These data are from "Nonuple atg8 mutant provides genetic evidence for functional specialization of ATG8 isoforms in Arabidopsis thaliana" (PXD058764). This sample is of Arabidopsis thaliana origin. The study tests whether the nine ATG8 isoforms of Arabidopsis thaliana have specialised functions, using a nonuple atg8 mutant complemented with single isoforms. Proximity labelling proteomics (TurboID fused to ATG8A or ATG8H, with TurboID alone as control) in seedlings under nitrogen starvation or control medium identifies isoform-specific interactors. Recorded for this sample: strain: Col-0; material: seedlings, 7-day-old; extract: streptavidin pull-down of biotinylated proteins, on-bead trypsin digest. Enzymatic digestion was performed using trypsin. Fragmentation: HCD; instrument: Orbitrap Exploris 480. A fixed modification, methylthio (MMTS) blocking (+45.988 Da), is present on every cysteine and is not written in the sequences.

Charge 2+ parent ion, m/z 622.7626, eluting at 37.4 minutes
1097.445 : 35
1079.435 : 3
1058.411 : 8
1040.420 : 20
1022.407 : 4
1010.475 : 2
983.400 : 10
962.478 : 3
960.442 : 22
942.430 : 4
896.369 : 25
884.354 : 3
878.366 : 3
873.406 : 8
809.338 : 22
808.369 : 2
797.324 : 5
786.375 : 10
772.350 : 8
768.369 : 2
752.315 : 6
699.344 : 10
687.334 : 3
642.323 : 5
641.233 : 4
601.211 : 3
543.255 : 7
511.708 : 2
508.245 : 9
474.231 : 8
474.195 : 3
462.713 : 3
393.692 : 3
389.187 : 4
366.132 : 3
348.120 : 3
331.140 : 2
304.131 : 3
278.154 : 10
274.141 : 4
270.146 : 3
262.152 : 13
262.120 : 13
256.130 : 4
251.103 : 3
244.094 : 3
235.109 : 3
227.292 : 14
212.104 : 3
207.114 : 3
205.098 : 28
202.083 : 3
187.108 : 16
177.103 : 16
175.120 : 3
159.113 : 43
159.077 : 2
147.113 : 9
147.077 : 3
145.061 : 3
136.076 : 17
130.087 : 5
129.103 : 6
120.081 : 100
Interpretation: FGGSSGEDTEMK
Conf.: highly likely, 90%
Close rivals: none
Mods: none
Calculated mass: 1243.5027 Da
Mass error: +6.4 ppm
Explained intensity: 55%
Bonds covered: 9 of 11
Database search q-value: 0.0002
Observed mass: 1243.511 Da
Residues whose order the peaks leave open: E7-D8, T9-E10
What each peak is: 120.081 -> imm(F) | 129.103 -> y1-H2O+ | 130.087 -> y1-NH3+ | 145.061 -> internal GS | 147.113 -> y1+ | 177.103 -> a2+ | 202.083 -> internal GGS | 205.098 -> b2+ | 262.120 -> b3+ | 278.154 -> y2+ | 331.140 -> b4-H2O+ | 389.187 -> y3-H2O+ | 508.245 -> y4+ | 511.708 -> y10-H2O++ | 752.315 -> y6+ | 809.338 -> y7+ | 878.366 -> y8-H2O+ | 896.369 -> y8+ | 983.400 -> y9+ | 1022.407 -> y10-H2O+ | 1040.420 -> y10+ | 1079.435 -> y11-H2O+ | 1097.445 -> y11+